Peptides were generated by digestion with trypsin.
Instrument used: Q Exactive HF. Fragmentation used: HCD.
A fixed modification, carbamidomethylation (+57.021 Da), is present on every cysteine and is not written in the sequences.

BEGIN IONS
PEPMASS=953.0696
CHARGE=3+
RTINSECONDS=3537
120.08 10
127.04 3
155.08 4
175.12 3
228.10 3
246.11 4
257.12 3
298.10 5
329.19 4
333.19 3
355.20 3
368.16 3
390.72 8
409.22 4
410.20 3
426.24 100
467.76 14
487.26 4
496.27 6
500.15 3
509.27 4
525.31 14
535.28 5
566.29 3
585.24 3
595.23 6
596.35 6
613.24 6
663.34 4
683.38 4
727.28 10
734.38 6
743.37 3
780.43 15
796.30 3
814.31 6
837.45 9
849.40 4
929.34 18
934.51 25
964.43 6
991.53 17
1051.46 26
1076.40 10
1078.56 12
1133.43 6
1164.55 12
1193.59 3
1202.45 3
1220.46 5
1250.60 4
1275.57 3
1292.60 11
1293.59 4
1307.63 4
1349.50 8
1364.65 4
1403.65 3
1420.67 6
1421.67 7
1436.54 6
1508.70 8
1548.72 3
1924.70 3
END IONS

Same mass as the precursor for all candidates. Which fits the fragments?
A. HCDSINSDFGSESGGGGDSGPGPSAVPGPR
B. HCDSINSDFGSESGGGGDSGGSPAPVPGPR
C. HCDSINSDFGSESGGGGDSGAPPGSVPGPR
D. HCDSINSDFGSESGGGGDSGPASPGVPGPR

Candidate A, HCDSINSDFGSESGGGGDSGPGPSAVPGPR.

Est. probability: 0.99
Assignments:
- 426.24: y(4)
- 934.51: y(10)
- 929.34: b(8)
- 991.53: y(11)
- 780.43: y(8)
- 525.31: y(5)
- 467.76: y(10)^2
- 1078.56: y(12)
- 727.28: b(6)
- 1076.40: b(9)
- 120.08: Imm-F
- 837.45: y(9)
- 390.72: y(8)^2
- 1508.70: y(18)
- 1349.50: b(12)
- 1421.67: y(17)
- 596.35: y(6)
- 613.24: b(5)
- 595.23: b(5)-H2O
- 1436.54: b(13)
- 1133.43: b(10)
- 814.31: b(7)
- 496.27: y(11)^2
- 1220.46: b(11)
- 298.10: b(2)
- 509.27: internal-PGPSAV
- 409.22: y(4)-NH3
- 1307.63: y(15)
- 1364.65: y(16)
- 1250.60: y(14)
- 683.38: y(7)
- 155.08: internal-GP
- 329.19: y(3)
- 500.15: b(4)
- 1193.59: y(13)
- 175.12: y(1)
- 1202.45: b(11)-H2O
- 1403.65: y(17)-H2O
- 333.19: y(7)-H2O^2
- 355.20: internal-PSAV
- 585.24: a(5)
- 410.20: internal-PGPSA
- 796.30: b(7)-H2O
Likely also present: SASLQQQISDDAGATTSAR (2+), giving b(3) 246.11, y(5) 535.28, y(7) 663.34, y(8) 734.38, b(7) 743.37, y(9) 849.40, y(10) 964.43, y(11) 1051.46, y(12) 1164.55, y(13) 1292.60, y(14) 1420.67, y(15) 1548.72